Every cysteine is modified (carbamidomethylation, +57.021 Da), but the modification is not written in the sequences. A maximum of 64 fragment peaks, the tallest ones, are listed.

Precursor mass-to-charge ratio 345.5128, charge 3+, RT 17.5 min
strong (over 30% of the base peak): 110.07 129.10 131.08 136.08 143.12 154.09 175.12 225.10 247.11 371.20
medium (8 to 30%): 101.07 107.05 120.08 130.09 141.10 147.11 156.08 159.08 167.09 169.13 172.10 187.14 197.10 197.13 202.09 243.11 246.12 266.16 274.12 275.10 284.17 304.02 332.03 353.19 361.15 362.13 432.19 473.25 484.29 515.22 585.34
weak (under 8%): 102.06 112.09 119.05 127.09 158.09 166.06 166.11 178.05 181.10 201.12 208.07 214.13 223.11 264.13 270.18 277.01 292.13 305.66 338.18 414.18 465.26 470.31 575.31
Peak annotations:
147.11: y1
284.17: y2
371.20: y3
484.29: y4
585.34: y5
292.13: b2
129.10: y1-H2O
130.09: y1-NH3
266.16: y2-H2O
353.19: y3-H2O
274.12: b2-H2O
275.10: b2-NH3
361.15: b3-H2O
362.13: b3-NH3
432.19: b4-H2O
101.07: a1
264.13: a2
338.18: int ISH
110.07: imm H
136.08: imm Y
Leading candidate: QYSATISHK
P(correct): 0.99
Other contenders: none
PTMs: none
Calculated monoisotopic mass: 1033.5193 Da
Precursor mass error: -2.6 ppm
Explained intensity: 42%
Bonds covered: 6 of 8
Measured neutral mass: 1033.517 Da
Order not fixed by the main ion series: Q1-Y2, S3-A4

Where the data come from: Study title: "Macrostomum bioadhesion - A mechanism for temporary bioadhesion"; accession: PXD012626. The biological material was derived from Macrostomum lignano. Sample details: strain: DV1; material: adhesive footprints. Protein cleavage by trypsin. The spectra come from Q Exactive, and fragmentation was by HCD.